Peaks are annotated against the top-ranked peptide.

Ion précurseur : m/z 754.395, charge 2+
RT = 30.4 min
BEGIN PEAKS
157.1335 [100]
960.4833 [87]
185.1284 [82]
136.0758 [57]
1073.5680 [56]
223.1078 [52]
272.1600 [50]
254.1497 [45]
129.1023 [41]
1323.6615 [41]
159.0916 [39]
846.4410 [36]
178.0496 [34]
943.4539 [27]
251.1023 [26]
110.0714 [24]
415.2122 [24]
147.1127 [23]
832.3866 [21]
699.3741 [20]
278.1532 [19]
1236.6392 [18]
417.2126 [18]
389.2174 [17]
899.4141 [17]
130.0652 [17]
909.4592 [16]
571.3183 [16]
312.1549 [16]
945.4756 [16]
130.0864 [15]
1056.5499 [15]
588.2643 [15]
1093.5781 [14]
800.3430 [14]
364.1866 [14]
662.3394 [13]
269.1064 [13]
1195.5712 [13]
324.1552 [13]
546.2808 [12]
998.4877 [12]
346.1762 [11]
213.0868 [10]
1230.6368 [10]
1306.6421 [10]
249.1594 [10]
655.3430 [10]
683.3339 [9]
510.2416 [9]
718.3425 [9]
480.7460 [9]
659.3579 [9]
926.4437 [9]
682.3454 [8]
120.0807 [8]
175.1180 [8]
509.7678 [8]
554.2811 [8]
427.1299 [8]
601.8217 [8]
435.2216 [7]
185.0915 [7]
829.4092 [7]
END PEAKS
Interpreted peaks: 110.0714 [imm H], 120.0807 [imm F], 129.1023 [y1-H2O], 130.0864 [y1-NH3], 136.0758 [imm Y], 147.1127 [y1], 157.1335 [a2], 185.1284 [b2], 223.1078 [internal SY-CO], 251.1023 [internal SY], 254.1497 [b3-H2O], 269.1064 [internal HM], 272.1600 [b3], 278.1532 [y2], 346.1762 [internal LSY-H2O], 364.1866 [internal LSY], 415.2122 [y3], 417.2126 [b4-H2O], 435.2216 [b4], 480.7460 [y7++], 546.2808 [internal NFQR], 554.2811 [y4-NH3], 571.3183 [y4], 682.3454 [y5-NH3], 699.3741 [y5], 829.4092 [y6-NH3], 846.4410 [y6], 943.4539 [y7-NH3], 960.4833 [y7], 1056.5499 [y8-NH3], 1073.5680 [y8], 1093.5781 [b9], 1230.6368 [b10], 1236.6392 [y9], 1306.6421 [y10-NH3], 1323.6615 [y10]
Matches:
#1 ALSYLNFQRHMK | confident
Cleavages seen: 10 of 11; Measured neutral mass: 1506.775 Da; Order not fixed by the main ion series: A1-L2

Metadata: Experimental condition: run type: standard. MS/MS fragmentation: HCD. No biological sample was used; the peptides were synthesised.